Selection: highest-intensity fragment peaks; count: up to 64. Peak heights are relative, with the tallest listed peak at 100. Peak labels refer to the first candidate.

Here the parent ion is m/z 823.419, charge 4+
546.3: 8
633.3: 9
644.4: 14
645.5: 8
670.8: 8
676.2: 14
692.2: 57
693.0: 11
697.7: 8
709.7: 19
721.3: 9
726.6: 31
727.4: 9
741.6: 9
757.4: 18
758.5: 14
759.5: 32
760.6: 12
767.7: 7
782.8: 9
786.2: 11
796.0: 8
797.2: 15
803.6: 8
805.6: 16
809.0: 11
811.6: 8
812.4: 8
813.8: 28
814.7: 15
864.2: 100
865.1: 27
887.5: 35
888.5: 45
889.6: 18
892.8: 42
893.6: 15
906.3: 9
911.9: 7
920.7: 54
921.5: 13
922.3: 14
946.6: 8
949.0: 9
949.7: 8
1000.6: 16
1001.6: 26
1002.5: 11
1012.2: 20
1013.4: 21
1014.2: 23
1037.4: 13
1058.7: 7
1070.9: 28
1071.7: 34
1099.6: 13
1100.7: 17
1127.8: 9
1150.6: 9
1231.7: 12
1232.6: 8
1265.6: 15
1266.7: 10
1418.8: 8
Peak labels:
633.3  b10++
726.6  b11++
782.8  b12++
796.0  y20+++
813.8  y14++
864.2  y15++
888.5  y22+++ or b7-H2O
906.3  b7
920.7  y16++
1037.4  b8
1070.9  y18++
1127.8  y19++
1150.6  b9
1265.6  b10
1266.7  b10 isotope
Possible sequences:
1) [Carbamidomethyl]-AELEKDYMIDWITNQVVQNITPDLEKK (prob. 0.30)
Measured neutral mass: 3289.647 Da

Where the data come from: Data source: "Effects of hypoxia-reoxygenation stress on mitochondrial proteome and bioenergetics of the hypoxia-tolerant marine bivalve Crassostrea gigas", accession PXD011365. The sample derives from Magallana gigas. Conditions of this sample: material: gill mitochondria; extract: phosphoprotein-enriched mitochondrial proteins. Proteins were subjected to digestion with trypsin. Fragmentation: CID. Low-resolution MS/MS; allow 0.5 m/z on fragment masses.